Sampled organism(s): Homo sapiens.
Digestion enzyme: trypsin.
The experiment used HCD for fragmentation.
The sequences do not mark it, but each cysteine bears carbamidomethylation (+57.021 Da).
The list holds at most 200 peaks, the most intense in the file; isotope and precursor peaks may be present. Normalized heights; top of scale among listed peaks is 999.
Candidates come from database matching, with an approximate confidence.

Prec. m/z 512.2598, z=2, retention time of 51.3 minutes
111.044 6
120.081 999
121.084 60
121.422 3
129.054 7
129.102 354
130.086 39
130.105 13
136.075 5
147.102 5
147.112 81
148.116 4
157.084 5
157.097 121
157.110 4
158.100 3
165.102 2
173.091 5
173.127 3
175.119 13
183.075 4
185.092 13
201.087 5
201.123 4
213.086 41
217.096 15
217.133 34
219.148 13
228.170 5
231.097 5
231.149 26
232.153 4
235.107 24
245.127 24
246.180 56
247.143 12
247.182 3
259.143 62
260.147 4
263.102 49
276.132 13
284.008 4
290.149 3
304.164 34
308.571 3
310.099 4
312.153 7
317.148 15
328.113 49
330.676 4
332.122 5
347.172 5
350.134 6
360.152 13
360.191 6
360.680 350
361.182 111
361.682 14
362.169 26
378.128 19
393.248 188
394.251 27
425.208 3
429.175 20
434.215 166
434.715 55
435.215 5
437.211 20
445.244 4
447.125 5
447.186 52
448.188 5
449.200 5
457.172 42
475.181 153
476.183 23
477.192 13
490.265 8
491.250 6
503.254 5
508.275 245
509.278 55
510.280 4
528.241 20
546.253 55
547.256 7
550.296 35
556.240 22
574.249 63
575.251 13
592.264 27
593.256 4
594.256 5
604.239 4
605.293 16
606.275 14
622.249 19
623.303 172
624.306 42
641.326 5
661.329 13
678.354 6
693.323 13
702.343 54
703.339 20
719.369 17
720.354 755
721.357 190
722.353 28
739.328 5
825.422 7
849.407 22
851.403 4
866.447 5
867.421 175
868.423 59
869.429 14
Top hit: GVFPDN[Deamidated]FVK 99%
Monoisotopic mass: 1022.5073 Da
Share of listed intensity explained: 87%
From protein: SH3 domain-containing kinase-binding protein 1 (SH3KBP1, Q96B97)
Protein positions: 316-324
Protein's organism: Homo sapiens
Observed mass: 1022.505 Da
Assignments:
mz,ion
147.112,y1
246.180,y2
393.248,y3
508.275,y4
623.303,y5
312.153,y5 2+
720.354,y6
360.680,y6 2+
867.421,y7
434.215,y7 2+
157.097,b2
304.164,b3
130.086,y1-NH3
228.170,y2-H2O
490.265,y4-H2O
491.250,y4-NH3
605.293,y5-H2O
606.275,y5-NH3
702.343,y6-H2O
849.407,y7-H2O
425.208,y7-H2O 2+
129.102,a2
503.254,prec-H2O 2+
185.092,internal-PD-CO
213.086,internal-PD
217.133,internal-FP-CO
219.148,internal-VF-CO
235.107,internal-N[Deamidated]F-CO
245.127,internal-FP
247.143,internal-VF
263.102,internal-N[Deamidated]F
328.113,internal-PDN[Deamidated]
360.152,internal-FPD
362.169,internal-N[Deamidated]FV
378.128,internal-DN[Deamidated]F
475.181,internal-FPDN[Deamidated]
574.249,internal-PDN[Deamidated]FV
120.081,imm F
121.084,imm F isotope
130.105,a2 isotope
148.116,y1 isotope
158.100,b2 isotope
247.182,y2 isotope
361.182,y6 2+ isotope
361.682,y6 2+ 2nd isotope
394.251,y3 isotope
434.715,y7 2+ isotope
435.215,y7 2+ 2nd isotope
476.183,internal-FPDN[Deamidated] isotope
509.278,y4 isotope
510.280,y4 2nd isotope
575.251,internal-PDN[Deamidated]FV isotope
624.306,y5 isotope
721.357,y6 isotope
868.423,y7 isotope
869.429,y7 2nd isotope